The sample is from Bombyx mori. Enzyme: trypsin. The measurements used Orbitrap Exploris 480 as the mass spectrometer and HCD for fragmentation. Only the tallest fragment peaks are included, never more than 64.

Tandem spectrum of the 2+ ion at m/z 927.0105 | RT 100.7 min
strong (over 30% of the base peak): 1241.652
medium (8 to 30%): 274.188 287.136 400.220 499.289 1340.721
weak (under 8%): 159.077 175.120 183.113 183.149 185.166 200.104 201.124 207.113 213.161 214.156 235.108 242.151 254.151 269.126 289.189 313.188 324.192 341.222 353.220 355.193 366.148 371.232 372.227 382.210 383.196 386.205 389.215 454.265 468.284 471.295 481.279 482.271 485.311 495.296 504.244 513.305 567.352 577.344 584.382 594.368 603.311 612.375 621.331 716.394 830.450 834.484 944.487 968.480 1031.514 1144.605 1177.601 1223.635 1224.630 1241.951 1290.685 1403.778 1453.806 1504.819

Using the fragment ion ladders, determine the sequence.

Precursor (2+) at m/z 927.0105: neutral mass 1852.006 Da.

From the C-terminus, the y series, with water plus one proton (19.018) as its origin:
y1 175.120: +156.102 = R
y2 274.188: +99.068 = V
y3 389.215: +115.027 = D
y4 504.244: +115.029 = D
y5 603.311: +99.067 = V
y6 716.394: +113.083 = L/I
y8 944.487: +228.093 = a gap that fits D + L/I, or E + V, or M + P, or N + N (order open)
y9 1031.514: +87.027 = S
y10 1144.605: +113.091 = L/I
y11 1241.652: +97.047 = P
y12 1340.721: +99.069 = V
y13 1453.806: +113.085 = L/I
From the final y ion to the full peptide (MH+): 399.21 = unidentified residues

b ions, from the N-terminus, starting at a proton (1.007):
b2 201.124: +200.117 = a gap that fits L/I + S, or T + V (order open)
b4 400.220: +199.096 = a gap that fits A + Q (order open)
b5 513.305: +113.085 = L/I
b6 612.375: +99.070 = V

These singly charged ions give only part of the sequence: (200.117 Da)(199.096 Da)LVPLS(228.093 Da)LVDDVR. Leu and Ile weigh the same, so both are written L.

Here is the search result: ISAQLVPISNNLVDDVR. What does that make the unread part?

200.117 Da is IS, whose residues add up to 200.116.
199.096 Da is AQ, whose residues add up to 199.096.
228.093 Da is NN, whose residues add up to 228.086.
Its calculated mass is 1852.005 Da, and the precursor gives 1852.006.

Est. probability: 0.99
Annotated peaks: y1 +R 175.120, y2 +V 274.188, y3 +D 389.215, y4 +D 504.244, y5 +V 603.311, y6 +L 716.394, y8 +NN 944.487, y9 +S 1031.514, y10 +I 1144.605, y11 +P 1241.652, y11++ 621.331, y12 +V 1340.721, y13 +L 1453.806, b2 +IS 201.124, b4 +AQ 400.220, b5 +L 513.305, b6 +V 612.375, y11-H2O 1223.635, y11-NH3 1224.630, b2-H2O 183.113, b3-H2O 254.151, b4-H2O 382.210, b4-NH3 383.196, b5-H2O 495.296, b6-H2O 594.368, a4 372.227, a5 485.311, a6 584.382, SA internal 159.077, LV-CO internal 185.166, AQ internal 200.104, LV internal 213.161, QL-CO internal 214.156, QL internal 242.151, SAQ-H2O internal 269.126, SAQ internal 287.136, AQL internal 313.188, QLV internal 341.222
Apparently also in the isolation window: AYMAC(cam)SAEGGYLTIINNDKEAAFLR, charge 3, m/z 926.78; its peaks: b2 235.108, b3 366.148, y5 577.344, y7 834.484, y10 1177.601, y11 1290.685, y13 1504.819